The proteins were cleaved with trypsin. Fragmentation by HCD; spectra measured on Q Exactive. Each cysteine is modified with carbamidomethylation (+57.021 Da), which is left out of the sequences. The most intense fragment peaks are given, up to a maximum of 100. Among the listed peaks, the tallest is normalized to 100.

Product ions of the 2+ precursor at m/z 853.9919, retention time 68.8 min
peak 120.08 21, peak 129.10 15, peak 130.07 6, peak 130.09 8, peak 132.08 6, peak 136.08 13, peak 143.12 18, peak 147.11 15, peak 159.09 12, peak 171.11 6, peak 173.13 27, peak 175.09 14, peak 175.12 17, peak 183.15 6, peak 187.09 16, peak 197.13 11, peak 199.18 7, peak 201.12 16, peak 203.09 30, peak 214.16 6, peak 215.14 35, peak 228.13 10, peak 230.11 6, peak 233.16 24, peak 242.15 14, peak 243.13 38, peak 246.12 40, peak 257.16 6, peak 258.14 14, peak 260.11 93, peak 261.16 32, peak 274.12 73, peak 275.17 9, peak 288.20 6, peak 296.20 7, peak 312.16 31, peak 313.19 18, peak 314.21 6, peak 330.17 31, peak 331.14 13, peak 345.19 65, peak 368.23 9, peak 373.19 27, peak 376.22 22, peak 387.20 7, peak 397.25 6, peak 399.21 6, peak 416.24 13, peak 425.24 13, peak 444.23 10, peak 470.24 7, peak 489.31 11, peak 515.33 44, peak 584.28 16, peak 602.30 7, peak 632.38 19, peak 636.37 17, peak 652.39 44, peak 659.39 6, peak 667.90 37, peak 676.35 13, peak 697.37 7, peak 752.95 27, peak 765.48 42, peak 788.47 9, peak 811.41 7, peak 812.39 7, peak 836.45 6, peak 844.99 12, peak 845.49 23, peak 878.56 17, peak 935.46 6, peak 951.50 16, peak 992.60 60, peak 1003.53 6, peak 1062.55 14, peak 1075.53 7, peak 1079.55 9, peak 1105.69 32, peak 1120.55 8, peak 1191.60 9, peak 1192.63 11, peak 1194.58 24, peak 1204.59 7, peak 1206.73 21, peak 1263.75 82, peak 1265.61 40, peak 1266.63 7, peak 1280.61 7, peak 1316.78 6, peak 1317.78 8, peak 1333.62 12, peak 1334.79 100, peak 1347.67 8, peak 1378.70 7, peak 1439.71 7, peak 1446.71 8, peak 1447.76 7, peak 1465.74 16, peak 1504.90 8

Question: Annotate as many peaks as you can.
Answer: 143.12 (internal GI-CO) | 171.11 (internal GI) | 175.09 (a2) | 175.12 (y1) | 197.13 (internal TI-H2O) | 203.09 (b2) | 215.14 (internal TI) | 228.13 (internal IN) | 230.11 (internal AGT) | 242.15 (internal AGI) | 260.11 (b3) | 288.20 (y2) | 313.19 (internal AGIA) | 373.19 (b4) | 416.24 (a5) | 444.23 (b5) | 515.33 (y5) | 584.28 (b7-H2O) | 602.30 (b7) | 632.38 (y12²⁺) | 652.39 (y6) | 659.39 (y13-NH3²⁺) | 667.90 (y13²⁺) | 697.37 (b8-H2O) | 752.95 (y15²⁺) | 765.48 (y7) | 788.47 (y16²⁺) | 811.41 (b9-H2O) | 844.99 (p-H2O²⁺) | 845.49 (p-NH3²⁺) | 878.56 (y8) | 992.60 (y9) | 1105.69 (y10) | 1206.73 (y11) | 1263.75 (y12) | 1316.78 (y13-H2O) | 1317.78 (y13-NH3) | 1334.79 (y13) | 1504.90 (y15)

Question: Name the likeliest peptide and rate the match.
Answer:
- MAGIAGTINILHGLGLR: very strong, 99%
Probable co-eluting peptide: LESIADQWEFLTQK (2+, m/z 854.44): 147.11 (y1) | 243.13 (b2) | 275.17 (y2) | 330.17 (b3) | 376.22 (y3) | 489.31 (y4) | 636.37 (y5) | 951.50 (y7) | 1079.55 (y8) | 1194.58 (y9) | 1265.61 (y10) | 1378.70 (y11) | 1465.74 (y12)